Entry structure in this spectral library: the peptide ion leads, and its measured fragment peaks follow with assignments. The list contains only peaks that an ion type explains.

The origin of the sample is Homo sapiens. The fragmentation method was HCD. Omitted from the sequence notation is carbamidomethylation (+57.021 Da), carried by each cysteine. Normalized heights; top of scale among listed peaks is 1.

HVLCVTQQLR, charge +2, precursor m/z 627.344
101.07 ... 0.03 [imm. Q] | 110.07 ... 0.62 [imm. H] | 133.04 ... 0.02 [imm. C(cam)] |
158.09 ... 0.02 [y1-NH3+] | 175.12 ... 0.14 [y1+] | 183.11 ... 0.02 [VT-H2O internal] |
201.12 ... 0.05 [VT internal] | 209.14 ... 0.81 [a2+] | 237.13 ... 0.60 [b2+] |
332.21 ... 0.19 [b3-H2O+] | 350.22 ... 0.04 [b3+] | 510.25 ... 0.03 [b4+] |
609.31 ... 0.05 [b5+] | 645.37 ... 0.11 [y5+] | 744.43 ... 0.11 [y6+] |
904.46 ... 0.28 [y7+] | 1000.53 ... 0.04 [y8-NH3+] | 1017.55 ... 1.00 [y8+] |
1116.61 ... 0.20 [y9+]
Posterior probability: 0.99

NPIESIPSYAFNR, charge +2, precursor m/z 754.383
120.08 ... 0.02 [imm. F] | 136.08 ... 0.02 [imm. Y] | 167.08 ... 0.01 [PS-H2O internal] |
175.12 ... 0.03 [y1+] | 183.15 ... 0.07 [PI-CO internal] | 184.11 ... 0.04 [a2+] |
185.09 ... 0.02 [PS internal] | 195.08 ... 0.03 [b2-NH3+] | 211.14 ... 0.05 [PI internal] |
212.10 ... 0.10 [b2+] | 243.13 ... 0.02 [IE internal] | 272.14 ... 0.01 [y2-NH3+] |
289.16 ... 0.01 [y2+] | 307.18 ... 0.08 [b3-H2O+] | 308.16 ... 0.16 [b3-NH3+] |
312.16 ... 0.04 [IES-H2O internal] | 325.19 ... 0.21 [b3+] | 330.17 ... 0.02 [IES internal] |
340.19 ... 0.08 [PIE internal] | 419.19 ... 0.03 [PSYA internal] | 426.24 ... 0.02 [a4+] |
427.22 ... 0.03 [PIES internal] | 427.71 ... 0.03 [y7++] | 436.23 ... 0.03 [y3+] |
437.20 ... 0.06 [b4-NH3+] | 454.23 ... 0.09 [b4+] | 507.27 ... 0.02 [y4+] |
523.25 ... 0.15 [b5-H2O+] | 541.26 ... 0.07 [b5+] | 636.34 ... 0.06 [b6-H2O+] |
670.33 ... 0.02 [y5+] | 757.36 ... 0.04 [y6+] | 836.41 ... 0.03 [y7-H2O+] |
837.39 ... 0.04 [y7-NH3+] | 854.42 ... 1.00 [y7+] | 967.50 ... 0.09 [y8+] |
1054.53 ... 0.26 [y9+] | 1165.57 ... 0.04 [y10-H2O+] | 1183.58 ... 0.27 [y10+] |
1296.66 ... 0.07 [y11+]
Posterior probability: 0.99

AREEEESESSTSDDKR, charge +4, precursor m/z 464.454
143.60 ... 0.05 [y2-NH3++] | 147.08 ... 0.08 [SS-CO internal] | 157.06 ... 0.05 [SS-H2O internal] |
161.09 ... 0.09 [ST-CO internal] | 171.08 ... 0.29 [ST-H2O internal] | 175.07 ... 0.09 [SS internal] |
175.12 ... 0.38 [y1+] | 189.09 ... 0.47 [ST internal] | 199.07 ... 0.21 [ES-H2O internal] |
201.11 ... 0.07 [y3-NH3++] | 209.62 ... 0.19 [y3++] | 211.12 ... 0.22 [b2-NH3+] |
216.13 ... 0.05 [DK-CO internal] | 217.08 ... 0.32 [ES internal] | 228.15 ... 0.13 [b2+] |
234.61 ... 0.05 [b4-H2O++] | 241.08 ... 0.18 [EE-H2O internal] | 244.13 ... 0.05 [DK internal] |
259.09 ... 0.09 [EE internal] | 286.10 ... 0.07 [SES-H2O internal] | 303.21 ... 1.00 [y2+] |
304.11 ... 0.05 [SES internal] | 310.65 ... 0.11 [y5++] | 329.19 ... 0.12 [a3+] |
340.16 ... 0.06 [b3-NH3+] | 352.17 ... 0.13 [y6-H2O++] | 357.19 ... 0.22 [b3+] |
361.18 ... 0.27 [y6++] | 395.69 ... 0.07 [y7-H2O++] | 401.21 ... 0.16 [y3-NH3+] |
404.69 ... 0.29 [y7++] | 418.24 ... 0.24 [y3+] | 419.14 ... 0.05 [TSDD internal] |
439.21 ... 0.06 [y8-H2O++] | 448.21 ... 0.48 [y8++] | 458.24 ... 0.27 [a4+] |
468.22 ... 0.05 [b4-H2O+] | 486.23 ... 0.72 [b4+] | 503.72 ... 0.31 [y9-H2O++] |
516.24 ... 0.07 [y4-NH3+] | 533.27 ... 0.31 [y4+] | 556.25 ... 0.19 [y10++] |
587.28 ... 0.29 [a5+] | 597.26 ... 0.12 [b5-H2O+] | 615.27 ... 0.93 [b5+] |
620.30 ... 0.72 [y5+] | 620.77 ... 0.08 [y11++] | 716.32 ... 0.23 [a6+] |
721.35 ... 0.43 [y6+] | 744.31 ... 0.37 [b6+] | 808.38 ... 0.31 [y7+]
Posterior probability: 0.99

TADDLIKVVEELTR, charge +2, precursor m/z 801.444
145.10 ... 0.11 [a2+] | 173.09 ... 0.16 [b2+] | 175.12 ... 0.21 [y1+] |
197.13 ... 0.04 [LT-H2O internal] | 201.12 ... 0.16 [DL-CO internal] | 215.14 ... 0.11 [LT internal] |
228.17 ... 0.05 [KV internal] | 229.12 ... 0.11 [DL internal] | 241.08 ... 0.07 [EE-H2O internal] |
242.19 ... 0.08 [IK internal] | 243.13 ... 0.06 [EL internal] | 259.09 ... 0.04 [EE internal] |
259.14 ... 0.04 [y2-NH3+] | 288.12 ... 0.11 [b3+] | 302.10 ... 0.07 [ADD internal] |
344.14 ... 0.10 [DDL internal] | 385.13 ... 0.07 [b4-H2O+] | 389.25 ... 0.08 [y3+] |
403.14 ... 0.42 [b4+] | 415.18 ... 0.06 [ADDL internal] | 457.23 ... 0.05 [DDLI internal] |
487.28 ... 0.12 [y8++] | 488.23 ... 0.22 [a5+] | 498.22 ... 0.18 [b5-H2O+] |
516.23 ... 0.27 [b5+] | 518.29 ... 0.13 [y4+] | 629.31 ... 0.08 [b6+] |
647.33 ... 0.15 [y5+] | 657.88 ... 0.05 [y11++] | 715.40 ... 0.05 [y12++] |
746.40 ... 0.40 [y6+] | 750.92 ... 0.04 [y13++] | 839.45 ... 0.12 [b8-NH3+] |
845.47 ... 0.65 [y7+] | 856.47 ... 0.06 [b8+] | 973.56 ... 1.00 [y8+] |
1086.65 ... 0.43 [y9+] | 1199.73 ... 0.08 [y10+] | 1314.76 ... 0.05 [y11+] |
1429.79 ... 0.09 [y12+]
Posterior probability: 0.99

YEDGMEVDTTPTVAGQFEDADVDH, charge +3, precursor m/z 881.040
136.08 ... 0.21 [imm. Y] | 156.08 ... 0.07 [y1+] | 171.11 ... 0.05 [VA internal] |
181.10 ... 0.17 [TP-H2O internal] | 186.09 ... 0.06 [GQ internal] | 199.11 ... 0.06 [TP internal] |
257.13 ... 0.15 [AGQ internal] | 265.12 ... 0.05 [a2+] | 271.10 ... 0.16 [y2+] |
293.11 ... 0.13 [b2+] | 369.22 ... 0.07 [PTVA internal] | 370.17 ... 0.16 [y3+] |
474.19 ... 0.04 [y8++] | 485.20 ... 0.14 [y4+] | 520.20 ... 0.06 [QFED internal] |
529.22 ... 0.14 [y9-H2O++] | 538.22 ... 0.07 [y9++] | 554.29 ... 0.13 [PTVAGQ internal] |
556.24 ... 0.17 [y5+] | 558.22 ... 0.07 [y10-NH3++] | 596.20 ... 0.06 [b5+] |
602.25 ... 0.17 [y11++] | 671.26 ... 0.36 [y6+] | 725.24 ... 0.18 [b6+] |
741.83 ... 0.06 [y14-H2O++] | 750.84 ... 0.60 [y14++] | 751.34 ... 0.70 [y14++ M+1] |
782.30 ... 0.06 [y7-H2O+] | 800.31 ... 0.61 [y7+] | 806.30 ... 0.05 [b7-H2O+] |
824.32 ... 0.39 [b7+] | 939.34 ... 0.12 [b8+] | 947.37 ... 0.91 [y8+] |
1040.39 ... 0.06 [b9+] | 1075.43 ... 0.17 [y9+] | 1123.42 ... 0.30 [b10-H2O+] |
1132.46 ... 1.00 [y10+] | 1141.44 ... 0.43 [b10+] | 1203.49 ... 0.62 [y11+] |
1321.53 ... 0.20 [b12-H2O+] | 1339.53 ... 0.11 [b12+] | 1420.61 ... 0.07 [b13-H2O+] |
1438.61 ... 0.05 [b13+] | 1500.66 ... 0.11 [y14+] | 1509.63 ... 0.06 [b14+]
Posterior probability: 0.99

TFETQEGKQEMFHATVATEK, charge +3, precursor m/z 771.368
110.07 ... 0.09 [imm. H] | 120.08 ... 0.12 [imm. F] | 129.10 ... 0.13 [y1-H2O+] |
130.09 ... 0.07 [y1-NH3+] | 147.11 ... 0.15 [y1+] | 221.13 ... 1.00 [a2+] |
230.11 ... 0.06 [TQ internal] | 249.12 ... 0.45 [b2+] | 258.15 ... 0.04 [y2-H2O+] |
276.15 ... 0.05 [y2+] | 277.12 ... 0.03 [FE internal] | 359.16 ... 0.06 [ETQ internal] |
377.20 ... 0.08 [y3+] | 378.17 ... 0.16 [b3+] | 428.73 ... 0.17 [y8++] |
448.24 ... 0.08 [y4+] | 461.20 ... 0.03 [b4-H2O+] | 479.22 ... 0.06 [b4+] |
502.27 ... 0.06 [y9++] | 547.31 ... 0.03 [y5+] | 589.77 ... 0.03 [b10++] |
607.28 ... 0.03 [b5+] | 645.65 ... 0.08 [y17+++] | 645.99 ... 0.12 [y17+++ M+1] |
648.36 ... 0.17 [y6+] | 687.83 ... 0.03 [y12-NH3++] | 688.66 ... 0.16 [y18+++] |
719.40 ... 0.29 [y7+] | 737.68 ... 0.06 [y19+++] | 760.38 ... 0.07 [y13++] |
765.36 ... 0.23 [prec-H2O+++] | 788.89 ... 0.15 [y14++] | 789.39 ... 0.17 [y14++ M+1] |
797.36 ... 0.06 [b13++] | 832.87 ... 0.03 [b14++] | 844.41 ... 0.11 [y15-H2O++] |
853.43 ... 0.12 [y15++] | 856.45 ... 0.17 [y8+] | 874.40 ... 0.03 [b15-H2O++] |
908.44 ... 0.03 [y16-H2O++] | 908.94 ... 0.17 [y16-NH3++] | 917.44 ... 0.10 [y16++] |
921.43 ... 0.03 [b8+] | 923.91 ... 0.02 [b16-H2O++] | 924.43 ... 0.03 [b16-NH3++] |
959.46 ... 0.07 [b17-H2O++] | 967.97 ... 0.25 [y17++] | 968.47 ... 0.36 [y17++ M+1] |
1003.54 ... 0.11 [y9+] | 1009.97 ... 0.03 [b18-H2O++] | 1023.49 ... 0.09 [y18-H2O++] |
1023.99 ... 0.15 [y18-NH3++] | 1032.50 ... 0.31 [y18++] | 1074.50 ... 0.02 [b19-H2O++] |
1134.56 ... 0.03 [y10+] | 1178.54 ... 0.06 [b10+] | 1263.61 ... 0.07 [y11+] |
1309.57 ... 0.02 [b11+]
Posterior probability: 0.99